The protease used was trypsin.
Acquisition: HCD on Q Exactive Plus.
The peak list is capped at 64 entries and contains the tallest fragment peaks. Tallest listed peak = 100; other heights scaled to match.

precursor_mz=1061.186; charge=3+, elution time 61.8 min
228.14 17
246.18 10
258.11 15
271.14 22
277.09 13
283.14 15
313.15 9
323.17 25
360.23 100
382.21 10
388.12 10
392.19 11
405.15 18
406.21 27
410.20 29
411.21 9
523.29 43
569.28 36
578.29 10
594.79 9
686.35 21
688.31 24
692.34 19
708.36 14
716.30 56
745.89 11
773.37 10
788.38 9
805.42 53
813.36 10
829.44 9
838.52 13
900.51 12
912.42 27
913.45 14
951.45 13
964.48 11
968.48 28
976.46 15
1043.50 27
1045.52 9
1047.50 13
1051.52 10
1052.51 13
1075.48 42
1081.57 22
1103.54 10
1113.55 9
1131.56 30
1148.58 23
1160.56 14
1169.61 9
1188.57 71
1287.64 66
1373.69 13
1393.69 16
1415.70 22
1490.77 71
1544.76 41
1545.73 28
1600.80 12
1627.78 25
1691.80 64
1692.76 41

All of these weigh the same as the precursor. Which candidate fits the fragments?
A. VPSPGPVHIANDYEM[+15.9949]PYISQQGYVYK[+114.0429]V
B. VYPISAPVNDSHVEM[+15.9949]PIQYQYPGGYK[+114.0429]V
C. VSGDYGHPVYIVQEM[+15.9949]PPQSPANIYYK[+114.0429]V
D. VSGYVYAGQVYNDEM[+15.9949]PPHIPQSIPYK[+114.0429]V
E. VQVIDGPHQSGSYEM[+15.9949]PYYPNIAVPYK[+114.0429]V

Select C (VSGDYGHPVYIVQEM[+15.9949]PPQSPANIYYK[+114.0429]V).

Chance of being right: 99%
Matched peaks: 228.14 internal VQ; 258.11 internal QE; 277.09 internal EM[+15.9949]; 283.14 internal PAN; 313.15 internal PQS; 323.17 internal PPQ; 360.23 y2; 405.15 internal QEM[+15.9949]; 406.21 internal YK[+114.0429]; 410.20 internal PPQS; 523.29 y3; 594.79 b11^2; 686.35 y4; 688.31 a7; 708.36 b13^2; 716.30 b7; 745.89 y12^2; 813.36 b8; 912.42 b9; 1045.52 y17-NH3^2; 1047.50 a10; 1075.48 b10; 1081.57 y8; 1188.57 b11; 1287.64 b12; 1393.69 y11; 1415.70 b13; 1490.77 y12; 1544.76 b14; 1627.78 b15-CH4SO; 1691.80 b15